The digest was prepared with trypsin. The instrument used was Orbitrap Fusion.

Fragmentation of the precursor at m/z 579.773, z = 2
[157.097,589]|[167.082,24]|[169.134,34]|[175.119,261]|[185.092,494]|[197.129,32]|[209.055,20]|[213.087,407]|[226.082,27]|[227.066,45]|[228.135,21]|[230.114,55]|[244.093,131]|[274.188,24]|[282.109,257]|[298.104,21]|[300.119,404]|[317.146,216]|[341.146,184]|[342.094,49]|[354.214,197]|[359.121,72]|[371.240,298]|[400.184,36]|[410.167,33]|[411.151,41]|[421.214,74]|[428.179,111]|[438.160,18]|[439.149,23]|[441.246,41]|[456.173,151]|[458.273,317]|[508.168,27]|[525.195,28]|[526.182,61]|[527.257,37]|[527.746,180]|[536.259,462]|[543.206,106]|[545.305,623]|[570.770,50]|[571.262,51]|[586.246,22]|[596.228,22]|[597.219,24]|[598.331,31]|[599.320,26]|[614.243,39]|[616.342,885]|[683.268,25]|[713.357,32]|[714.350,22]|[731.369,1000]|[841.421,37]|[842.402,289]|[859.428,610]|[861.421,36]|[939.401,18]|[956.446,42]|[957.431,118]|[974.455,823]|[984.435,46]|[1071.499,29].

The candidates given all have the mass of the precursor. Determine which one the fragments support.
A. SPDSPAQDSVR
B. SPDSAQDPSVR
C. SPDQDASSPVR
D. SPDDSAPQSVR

C = SPDQDASSPVR.

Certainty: 99%
Marked peaks: 731.369 y7; 616.342 y6; 974.455 y9; 545.305 y5; 859.428 y8; 157.097 a2; 185.092 b2; 536.259 y10++; 213.087 internal-PD; 300.119 b3; 458.273 y4; 371.240 y3; 842.402 y8-NH3; 175.119 y1; 282.109 b3-H2O; 354.214 y3-NH3; 341.146 internal-PDQ; 527.746 y10-NH3++; 456.173 internal-PDQD; 244.093 internal-DQ; 957.431 y9-NH3; 428.179 b4; 543.206 b5; 421.214 y8-H2O++; 359.121 internal-DQD; 526.182 b5-NH3; 571.262 p-NH3++; 570.770 p-H2O++; 984.435 b10; 956.446 y9-H2O; 411.151 b4-NH3; 441.246 y4-NH3; 614.243 b6; 527.257 y10-H2O++; 841.421 y8-H2O; 400.184 a4; 169.134 internal-PV-CO; 410.167 b4-H2O; 197.129 internal-PV; 713.357 y7-H2O; 598.331 y6-H2O; 1071.499 y10; 525.195 b5-H2O; 599.320 y6-NH3; 683.268 b7-H2O; 597.219 b6-NH3; 274.188 y2; 167.082 b2-H2O; 596.228 b6-H2O; 586.246 a6; 714.350 y7-NH3